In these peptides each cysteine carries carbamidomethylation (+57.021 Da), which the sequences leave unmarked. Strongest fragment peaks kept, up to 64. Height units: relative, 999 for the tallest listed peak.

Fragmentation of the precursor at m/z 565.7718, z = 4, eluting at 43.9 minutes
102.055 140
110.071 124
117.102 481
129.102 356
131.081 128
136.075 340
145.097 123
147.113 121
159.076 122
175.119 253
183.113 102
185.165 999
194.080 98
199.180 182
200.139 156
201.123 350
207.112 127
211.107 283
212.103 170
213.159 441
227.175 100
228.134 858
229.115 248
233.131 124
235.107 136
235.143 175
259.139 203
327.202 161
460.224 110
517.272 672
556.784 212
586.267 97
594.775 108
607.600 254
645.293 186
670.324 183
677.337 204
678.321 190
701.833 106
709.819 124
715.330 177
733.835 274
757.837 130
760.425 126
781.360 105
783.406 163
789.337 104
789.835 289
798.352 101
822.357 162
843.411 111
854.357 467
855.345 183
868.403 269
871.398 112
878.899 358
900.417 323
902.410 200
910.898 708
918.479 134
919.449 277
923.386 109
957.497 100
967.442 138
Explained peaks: 102.055 = imm(E); 110.071 = imm(H); 175.119 = y1; 200.139 = a2; 211.107 = b2-NH3; 228.134 = b2; 259.139 = y5++; 327.202 = b3; 517.272 = y5; 594.775 = y11++; 607.600 = y16+++; 645.293 = y17+++; 678.321 = y18+++; 709.819 = y13++; 757.837 = y14-CH4SO++; 789.835 = y14++; 822.357 = y15-CH4SO++; 854.357 = y15++; 878.899 = y16-CH4SO++; 910.898 = y16++; 923.386 = y9; 967.442 = y17++
Candidates, best first:
  VQVILECTEHKDSGM(ox)PGTSR (confidence 99%)
Mods: oxidation on M15 | Molecular formula: C92H154N28O34S2 | Calculated mass: 2259.0624 Da | Bond coverage: 10 of 19 | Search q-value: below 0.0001 | Protein's organism: Bacteroides intestinalis | Neutral mass: 2259.058 Da

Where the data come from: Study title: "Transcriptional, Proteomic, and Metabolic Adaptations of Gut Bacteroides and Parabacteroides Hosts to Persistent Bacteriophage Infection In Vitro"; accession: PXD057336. Pellets and lyophilized supernatants were lysed in SDS/TEAB, reduced with DTT, alkylated with IAA and trypsin-digested on S-Trap columns. 1D nanoLC-MS/MS ran on a 75 cm C18 column with a 140 min gradient on an Orbitrap Exploris 480, top-15 DDA. Enzyme: trypsin. Acquisition details: instrument Orbitrap Exploris 480, fragmentation HCD.